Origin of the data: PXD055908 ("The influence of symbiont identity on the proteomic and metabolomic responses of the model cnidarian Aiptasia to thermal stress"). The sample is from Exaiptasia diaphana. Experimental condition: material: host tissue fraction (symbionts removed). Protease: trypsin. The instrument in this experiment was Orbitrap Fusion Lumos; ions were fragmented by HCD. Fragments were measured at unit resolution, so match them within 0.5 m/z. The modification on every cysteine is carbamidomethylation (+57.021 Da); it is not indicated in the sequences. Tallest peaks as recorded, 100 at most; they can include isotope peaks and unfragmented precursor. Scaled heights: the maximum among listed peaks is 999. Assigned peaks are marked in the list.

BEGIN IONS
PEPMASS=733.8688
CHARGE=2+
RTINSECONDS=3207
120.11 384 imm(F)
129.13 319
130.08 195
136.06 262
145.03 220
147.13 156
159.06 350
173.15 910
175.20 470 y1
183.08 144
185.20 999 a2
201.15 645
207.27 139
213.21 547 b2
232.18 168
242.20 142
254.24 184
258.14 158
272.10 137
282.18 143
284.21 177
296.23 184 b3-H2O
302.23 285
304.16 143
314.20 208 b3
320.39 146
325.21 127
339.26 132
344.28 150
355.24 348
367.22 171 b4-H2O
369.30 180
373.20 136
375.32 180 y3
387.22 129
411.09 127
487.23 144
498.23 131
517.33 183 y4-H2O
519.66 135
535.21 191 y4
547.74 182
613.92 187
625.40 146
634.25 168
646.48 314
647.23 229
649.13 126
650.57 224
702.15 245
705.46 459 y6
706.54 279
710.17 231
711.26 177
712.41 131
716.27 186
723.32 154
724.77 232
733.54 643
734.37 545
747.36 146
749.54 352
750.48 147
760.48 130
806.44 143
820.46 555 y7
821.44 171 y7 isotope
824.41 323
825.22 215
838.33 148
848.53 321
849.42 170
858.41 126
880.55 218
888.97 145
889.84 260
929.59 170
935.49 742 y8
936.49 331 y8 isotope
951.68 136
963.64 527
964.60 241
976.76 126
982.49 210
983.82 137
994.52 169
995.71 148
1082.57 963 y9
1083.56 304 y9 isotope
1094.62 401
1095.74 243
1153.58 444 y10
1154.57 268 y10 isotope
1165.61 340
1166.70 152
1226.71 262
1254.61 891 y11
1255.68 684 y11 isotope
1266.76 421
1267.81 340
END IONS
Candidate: IVTAFDDGICSLR [very high, 99%]
Precursor mass error: -0.3 ppm | Bond coverage: 9 of 12 | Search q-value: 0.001 | Species: Exaiptasia diaphana | Measured neutral mass: 1465.723 Da | Residues whose order the peaks leave open: I1-V2, G8-I9, S11-L12